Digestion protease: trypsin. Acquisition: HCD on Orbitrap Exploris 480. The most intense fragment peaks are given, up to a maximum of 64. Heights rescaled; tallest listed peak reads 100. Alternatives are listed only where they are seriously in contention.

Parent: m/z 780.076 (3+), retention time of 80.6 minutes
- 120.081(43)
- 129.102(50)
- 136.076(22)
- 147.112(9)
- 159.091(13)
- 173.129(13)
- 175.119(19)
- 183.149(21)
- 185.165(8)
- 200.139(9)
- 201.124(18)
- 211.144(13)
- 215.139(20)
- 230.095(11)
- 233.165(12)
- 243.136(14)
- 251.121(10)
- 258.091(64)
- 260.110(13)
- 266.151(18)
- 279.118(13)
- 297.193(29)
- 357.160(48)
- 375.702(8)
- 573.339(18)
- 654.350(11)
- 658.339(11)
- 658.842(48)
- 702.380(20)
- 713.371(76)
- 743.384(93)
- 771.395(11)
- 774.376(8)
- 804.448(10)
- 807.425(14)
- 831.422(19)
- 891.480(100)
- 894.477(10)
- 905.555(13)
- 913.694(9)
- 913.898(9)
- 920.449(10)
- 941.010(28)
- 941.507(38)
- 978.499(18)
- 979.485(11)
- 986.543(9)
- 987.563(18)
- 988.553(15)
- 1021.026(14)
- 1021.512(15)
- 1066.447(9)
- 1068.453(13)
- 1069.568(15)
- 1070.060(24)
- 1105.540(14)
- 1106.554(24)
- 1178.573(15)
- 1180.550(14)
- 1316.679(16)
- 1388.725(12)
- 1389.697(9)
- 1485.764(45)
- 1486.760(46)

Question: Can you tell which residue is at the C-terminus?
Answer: R, that is, arginine.

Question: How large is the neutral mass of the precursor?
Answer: The m/z less the proton mass (1.00728), all multiplied by 3, is 2337.206 Da.

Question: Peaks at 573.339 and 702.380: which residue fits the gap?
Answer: Peak-to-peak difference 129.041; matches glutamate (E), residue mass 129.043.

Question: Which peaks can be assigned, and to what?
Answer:
175.119: y1 +R
573.339: y5
702.380: y6 +E
831.422: y7 +E
978.499: y8 +F
1178.573: y10 +AE
1388.725: y12 +PL
1485.764: y13 +P
743.384: y13^2
807.425: y14^2 +K
891.480: y16^2 +PA
941.010: y17^2 +V
1021.026: y18^2 +C[+57.0215]
713.371: y19^3 +P
201.124: b2 +LS
173.129: a2
297.193: int. PAK
357.160: int. PC[+57.0215]V
120.081: imm F
941.507: y17^2 isotope
1486.760: y13 isotope

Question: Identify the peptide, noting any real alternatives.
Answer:
#1 LSPC[+57.0215]VPAKPPLAEFEEGLLDR: very high